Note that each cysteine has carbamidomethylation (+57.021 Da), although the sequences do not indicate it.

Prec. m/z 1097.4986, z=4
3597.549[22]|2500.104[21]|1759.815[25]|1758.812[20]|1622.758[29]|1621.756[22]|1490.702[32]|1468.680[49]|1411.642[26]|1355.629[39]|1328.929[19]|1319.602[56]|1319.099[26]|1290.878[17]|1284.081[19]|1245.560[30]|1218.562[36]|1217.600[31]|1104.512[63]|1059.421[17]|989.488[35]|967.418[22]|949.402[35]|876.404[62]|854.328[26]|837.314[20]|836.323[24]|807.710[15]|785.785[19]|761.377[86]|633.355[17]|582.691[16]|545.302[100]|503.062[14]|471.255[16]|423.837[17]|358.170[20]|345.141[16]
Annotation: 545.302 is y5, 761.377 is y7, 1104.512 is y10, 876.404 is y8, 1319.602 is y23^2+i, 989.488 is y9, 949.402 is b9-H2O, 1490.702 is y13, 1217.600 is y11, 1622.758 is y14+i, 854.328 is b8, 1319.099 is y23^2, 1411.642 is y25^2, 1759.815 is y15+i, 836.323 is b8-H2O, 967.418 is b9, 1621.756 is y14, 358.170 is internal QTQ, 837.314 is b8-NH3, 1758.812 is y15, 345.141 is b3, 471.255 is internal IQTQ
Possible sequences:
* TQDM[Oxidation]GSAFIQTQQLNAAMADTFLEHMCLLDIDSEPTTAR | probable
Bond coverage: 14 of 38
Protein match: Pyruvate kinase (PKM, A0A671VPU6)
Location: 72-110
Measured neutral mass: 4385.965 Da

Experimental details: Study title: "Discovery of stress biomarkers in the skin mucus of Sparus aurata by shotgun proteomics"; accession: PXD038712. Source species: Sparus aurata. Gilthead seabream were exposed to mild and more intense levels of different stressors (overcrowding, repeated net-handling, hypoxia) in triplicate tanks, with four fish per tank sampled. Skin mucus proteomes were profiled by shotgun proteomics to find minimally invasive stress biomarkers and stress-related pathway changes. The sample: material: skin mucus; treatment: hypoxia. Peptides were produced with trypsin as the protease. Spectrometer: Q Exactive.